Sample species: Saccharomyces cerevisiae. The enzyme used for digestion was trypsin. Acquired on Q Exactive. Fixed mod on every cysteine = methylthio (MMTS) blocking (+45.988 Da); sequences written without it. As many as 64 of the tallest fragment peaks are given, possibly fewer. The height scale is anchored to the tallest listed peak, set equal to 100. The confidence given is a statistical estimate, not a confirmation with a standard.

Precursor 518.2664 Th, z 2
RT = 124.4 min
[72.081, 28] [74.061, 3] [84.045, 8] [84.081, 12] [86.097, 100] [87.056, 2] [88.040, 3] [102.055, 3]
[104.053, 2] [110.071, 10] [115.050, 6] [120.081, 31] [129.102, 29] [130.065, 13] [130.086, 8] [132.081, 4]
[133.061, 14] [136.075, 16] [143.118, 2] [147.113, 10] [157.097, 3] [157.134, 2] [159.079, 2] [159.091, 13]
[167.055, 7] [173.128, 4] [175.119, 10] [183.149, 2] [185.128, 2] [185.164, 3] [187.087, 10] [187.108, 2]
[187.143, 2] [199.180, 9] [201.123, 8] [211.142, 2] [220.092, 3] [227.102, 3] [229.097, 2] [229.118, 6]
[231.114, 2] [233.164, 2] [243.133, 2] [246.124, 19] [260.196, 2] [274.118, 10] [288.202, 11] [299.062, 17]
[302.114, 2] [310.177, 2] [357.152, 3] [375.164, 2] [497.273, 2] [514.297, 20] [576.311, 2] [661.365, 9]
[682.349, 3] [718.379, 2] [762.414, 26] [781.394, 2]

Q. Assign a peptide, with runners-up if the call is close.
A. SWTFPEIR, very strong, 99%

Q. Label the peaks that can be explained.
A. 175.119 = y1, 288.202 = y2, 514.297 = y4, 661.365 = y5, 762.414 = y6, 274.118 = b2, 375.164 = b3, 497.273 = y4-NH3, 357.152 = b3-H2O, 246.124 = a2, 227.102 = internal-PE, 243.133 = internal-EI, 74.061 = Imm-T, 84.045 = Imm-E-H2O, 86.097 = Imm-L/I, 102.055 = Imm-E, 120.081 = Imm-F, 159.091 = Imm-W

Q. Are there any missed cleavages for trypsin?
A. Zero.

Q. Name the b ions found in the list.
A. b2 and b3.